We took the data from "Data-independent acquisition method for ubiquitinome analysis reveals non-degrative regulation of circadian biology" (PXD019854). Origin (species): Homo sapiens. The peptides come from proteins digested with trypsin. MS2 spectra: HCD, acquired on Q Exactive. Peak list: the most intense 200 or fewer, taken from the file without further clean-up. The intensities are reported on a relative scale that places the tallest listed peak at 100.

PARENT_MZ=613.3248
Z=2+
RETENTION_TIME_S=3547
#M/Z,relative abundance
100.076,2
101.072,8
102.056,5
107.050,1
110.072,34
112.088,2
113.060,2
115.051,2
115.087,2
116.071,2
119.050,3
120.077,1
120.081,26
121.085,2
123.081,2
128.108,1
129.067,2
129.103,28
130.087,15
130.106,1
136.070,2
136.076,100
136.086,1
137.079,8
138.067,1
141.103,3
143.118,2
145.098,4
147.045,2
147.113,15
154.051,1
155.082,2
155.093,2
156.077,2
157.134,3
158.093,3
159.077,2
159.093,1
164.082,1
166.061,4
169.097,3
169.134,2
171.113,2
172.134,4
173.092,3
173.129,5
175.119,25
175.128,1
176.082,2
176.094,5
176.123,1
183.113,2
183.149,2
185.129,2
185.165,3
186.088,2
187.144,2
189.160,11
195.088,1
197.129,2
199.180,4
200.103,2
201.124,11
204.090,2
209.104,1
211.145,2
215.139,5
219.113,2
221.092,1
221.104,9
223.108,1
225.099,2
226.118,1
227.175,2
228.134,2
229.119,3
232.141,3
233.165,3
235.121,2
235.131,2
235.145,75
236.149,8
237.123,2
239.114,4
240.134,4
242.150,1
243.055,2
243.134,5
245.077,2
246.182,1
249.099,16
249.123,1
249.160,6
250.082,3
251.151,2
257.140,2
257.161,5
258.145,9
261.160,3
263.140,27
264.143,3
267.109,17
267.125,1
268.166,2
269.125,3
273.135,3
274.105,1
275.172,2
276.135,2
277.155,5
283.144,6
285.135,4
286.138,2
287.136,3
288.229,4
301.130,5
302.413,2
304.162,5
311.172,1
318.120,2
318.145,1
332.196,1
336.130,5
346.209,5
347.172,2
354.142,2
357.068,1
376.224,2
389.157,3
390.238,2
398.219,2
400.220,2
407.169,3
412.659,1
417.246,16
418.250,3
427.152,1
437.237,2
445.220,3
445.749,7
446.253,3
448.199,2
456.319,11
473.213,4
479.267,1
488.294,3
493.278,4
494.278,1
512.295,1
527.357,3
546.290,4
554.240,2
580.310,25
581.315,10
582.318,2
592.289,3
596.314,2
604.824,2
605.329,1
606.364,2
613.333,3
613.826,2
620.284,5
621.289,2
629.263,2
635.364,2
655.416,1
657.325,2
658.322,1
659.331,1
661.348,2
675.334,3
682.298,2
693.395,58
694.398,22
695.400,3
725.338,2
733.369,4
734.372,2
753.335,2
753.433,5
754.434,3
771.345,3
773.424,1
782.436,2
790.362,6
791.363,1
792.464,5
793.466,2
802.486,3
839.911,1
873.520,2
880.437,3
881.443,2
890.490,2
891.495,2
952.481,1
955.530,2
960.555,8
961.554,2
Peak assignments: immonium Q = 101.072, immonium H = 110.072, immonium F = 120.081, immonium F 13C = 121.085, y1-H2O+ = 129.103, y1-NH3+ = 130.087, y1-H2O+ 13C = 130.106, immonium Y = 136.076, immonium Y 13C = 137.079, a2+ = 145.098, y1+ = 147.113, b2-H2O+ = 155.082, b2+ = 173.092, y2-H2O+ = 257.161, y2-NH3+ = 258.145, y2+ = 275.172, b3-H2O+ = 318.145, IFA internal = 332.196, y3+ = 346.209, FAQ internal = 347.172, HFI internal = 398.219, y7-NH3++ = 437.237, a4+ = 445.220, y7++ = 445.749, y7++ 13C = 446.253, YHF internal = 448.199, b4+ = 473.213, FIFA internal = 479.267, y4+ = 493.278, y4+ 13C = 494.278, a5+ = 592.289, y5+ = 606.364, b5+ = 620.284, b5+ 13C = 621.289, b6+ = 733.369, b6+ 13C = 734.372, y6+ = 753.433, y6+ 13C = 754.434, b7+ = 880.437, b7+ 13C = 881.443, y7+ = 890.490, y7+ 13C = 891.495
Leading candidate: ATYHFIFAQK (99%)
Elemental formula: C60H84N14O14 | Theoretical neutral mass: 1224.6291 Da | Precursor error: +4.8 ppm | Intensity explained: 33% | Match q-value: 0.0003 | Protein match: Bridge-like lipid transfer protein family member 1 (BLTP1, Q2LD37) | Protein's organism: Homo sapiens | Measured neutral mass: 1224.635 Da